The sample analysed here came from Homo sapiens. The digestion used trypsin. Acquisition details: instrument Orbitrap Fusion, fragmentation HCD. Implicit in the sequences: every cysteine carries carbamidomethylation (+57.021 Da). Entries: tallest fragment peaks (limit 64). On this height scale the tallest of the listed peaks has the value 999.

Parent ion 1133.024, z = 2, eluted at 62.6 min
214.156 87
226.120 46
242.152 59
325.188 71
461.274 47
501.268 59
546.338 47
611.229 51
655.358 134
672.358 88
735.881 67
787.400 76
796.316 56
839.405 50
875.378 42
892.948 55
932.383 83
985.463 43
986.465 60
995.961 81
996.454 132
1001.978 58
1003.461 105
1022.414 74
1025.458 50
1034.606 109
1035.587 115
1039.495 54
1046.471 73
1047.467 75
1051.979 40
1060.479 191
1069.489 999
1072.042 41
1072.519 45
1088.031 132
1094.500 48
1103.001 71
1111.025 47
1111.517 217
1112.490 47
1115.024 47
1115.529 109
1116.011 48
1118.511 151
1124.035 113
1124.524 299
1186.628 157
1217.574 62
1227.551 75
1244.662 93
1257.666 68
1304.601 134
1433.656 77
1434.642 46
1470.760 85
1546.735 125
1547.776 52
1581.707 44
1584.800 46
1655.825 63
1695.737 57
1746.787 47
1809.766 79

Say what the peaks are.
461.274 y4, 787.400 y6 +YY, 1003.461 y8 +SE, 1118.511 y9 +D, 1217.574 y10 +V, 1304.601 y11 +S, 1433.656 y12 +E, 1695.737 y14 +DM(+15.99), 1809.766 y15 +N, 242.152 b2 +QI, 985.463 y8-H2O, 986.465 y8-NH3, 1060.479 y18-NH3 2+, 325.188 b3-H2O, 214.156 a2, 1124.035 precursor-H2O 2+, 1124.524 precursor-NH3 2+

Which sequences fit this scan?
QITLNDM(+15.99)ESVDSEYYNSLK 99%